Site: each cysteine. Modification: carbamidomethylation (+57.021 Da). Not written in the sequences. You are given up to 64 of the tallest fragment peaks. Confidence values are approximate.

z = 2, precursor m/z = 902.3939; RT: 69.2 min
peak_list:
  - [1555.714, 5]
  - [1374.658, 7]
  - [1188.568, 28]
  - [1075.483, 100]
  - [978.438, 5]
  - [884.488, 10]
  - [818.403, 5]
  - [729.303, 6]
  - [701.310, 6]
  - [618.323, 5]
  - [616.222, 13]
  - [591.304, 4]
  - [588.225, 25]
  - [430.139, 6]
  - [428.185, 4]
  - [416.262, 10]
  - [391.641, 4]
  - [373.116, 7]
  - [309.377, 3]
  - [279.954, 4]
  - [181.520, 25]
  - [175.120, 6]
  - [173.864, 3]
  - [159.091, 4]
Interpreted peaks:
- 159.091: imm(W)
- 175.120: y1
- 373.116: b3
- 416.262: y4
- 430.139: b4
- 588.225: a5
- 616.222: b5
- 618.323: y6
- 701.310: a6
- 729.303: b6
- 818.403: y8
- 978.438: y9
- 1075.483: y10
- 1188.568: y11
- 1374.658: y12
Call: CPDGWLPCAESDAVAR
Assignment confidence: very strong, 99%
Explained intensity: 79% | Bond coverage: 9 of 15 | Organism: Toxoplasma gondii | Observed mass: 1802.773 Da | Order not shown by the fragments: C1-D3, A9-E10, S11-D12, A13-A15

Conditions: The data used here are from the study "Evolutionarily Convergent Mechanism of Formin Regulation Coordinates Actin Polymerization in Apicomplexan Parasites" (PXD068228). The sample was obtained from Toxoplasma gondii ME49. Sample details: strain: ME49; extract: in-gel tryptic digest. Protease: trypsin. For these measurements the instrument was Orbitrap Eclipse.